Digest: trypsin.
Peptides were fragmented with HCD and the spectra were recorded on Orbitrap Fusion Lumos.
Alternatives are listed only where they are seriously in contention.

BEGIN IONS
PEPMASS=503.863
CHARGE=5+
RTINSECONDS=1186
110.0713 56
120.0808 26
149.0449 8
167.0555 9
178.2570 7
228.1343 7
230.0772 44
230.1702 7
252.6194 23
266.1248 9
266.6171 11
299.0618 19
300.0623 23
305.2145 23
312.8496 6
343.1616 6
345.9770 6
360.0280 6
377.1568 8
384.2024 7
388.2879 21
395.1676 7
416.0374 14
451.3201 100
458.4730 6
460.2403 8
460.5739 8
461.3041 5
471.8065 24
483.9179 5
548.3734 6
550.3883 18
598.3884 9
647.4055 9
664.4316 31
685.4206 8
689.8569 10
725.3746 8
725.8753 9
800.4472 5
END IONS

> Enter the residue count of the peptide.
Its length is 16 residues.

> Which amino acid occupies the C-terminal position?
The residue is lysine (K).

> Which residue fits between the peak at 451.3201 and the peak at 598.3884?
A residue mass of 147.0684, that of phenylalanine (F), matches the observed gap of 147.0683.

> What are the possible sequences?
HQEHK(tmtpro)GEIDAHEDSFK(tmtpro), 99%

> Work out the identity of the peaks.
451.3201: y1; 110.0713: imm(H); 120.0808: imm(F); 305.2145: tag ion; 266.6171: b4 2+; 689.8569: b9 2+; 266.1248: b2; 598.3884: y2; 725.8753: b10 2+ iso1; 460.5739: b9 3+ iso1; 460.2403: b9 3+; 725.3746: b10 2+; 377.1568: b3-H2O; 685.4206: y3; 384.2024: b7 3+; 395.1676: b3; 483.9179: b10 3+; 800.4472: y4